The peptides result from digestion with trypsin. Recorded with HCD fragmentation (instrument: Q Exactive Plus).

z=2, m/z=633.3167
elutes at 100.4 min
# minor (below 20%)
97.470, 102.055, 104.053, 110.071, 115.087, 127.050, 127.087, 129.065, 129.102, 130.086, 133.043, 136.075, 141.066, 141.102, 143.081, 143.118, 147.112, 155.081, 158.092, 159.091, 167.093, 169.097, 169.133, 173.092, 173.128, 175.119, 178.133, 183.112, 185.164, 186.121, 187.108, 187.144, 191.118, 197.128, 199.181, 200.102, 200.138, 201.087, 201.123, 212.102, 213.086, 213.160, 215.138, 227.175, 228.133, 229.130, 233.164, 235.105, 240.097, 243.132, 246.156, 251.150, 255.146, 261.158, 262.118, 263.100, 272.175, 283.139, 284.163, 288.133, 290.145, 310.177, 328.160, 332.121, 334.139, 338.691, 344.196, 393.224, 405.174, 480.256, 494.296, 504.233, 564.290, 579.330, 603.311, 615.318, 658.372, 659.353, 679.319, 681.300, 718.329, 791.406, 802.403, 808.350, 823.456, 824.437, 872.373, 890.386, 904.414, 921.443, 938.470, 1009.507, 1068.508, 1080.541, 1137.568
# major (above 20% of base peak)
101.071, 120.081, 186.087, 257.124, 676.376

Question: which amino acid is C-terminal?
Arginine, written R.

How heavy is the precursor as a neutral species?
In daltons, 1264.619, from (m/z − 1.00728) × 2.

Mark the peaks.
175.12 = y(1), 246.16 = y(2), 393.22 = y(3), 480.26 = y(4), 676.38 = y(6), 338.69 = y(6)^2, 791.41 = y(7), 938.47 = y(8), 1009.51 = y(9), 1080.54 = y(10), 1137.57 = y(11), 129.07 = b(1), 186.09 = b(2), 257.12 = b(3), 328.16 = b(4), 659.35 = y(6)-17, 921.44 = y(8)-17, 101.07 = a(1), 158.09 = a(2), 229.13 = a(3), 115.09 = int AA-28, 143.08 = int AA, 169.10 = int VS-18, 169.13 = int PV-28, 187.11 = int VS, 197.13 = int PV, 200.10 = int GAA, 213.09 = int DP, 235.11 = int SF, 263.10 = int FD, 334.14 = int AFD, 405.17 = int AAFD, 120.08 = imm(F)

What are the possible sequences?
(cam)-AGAAFDPVSFAR (90%)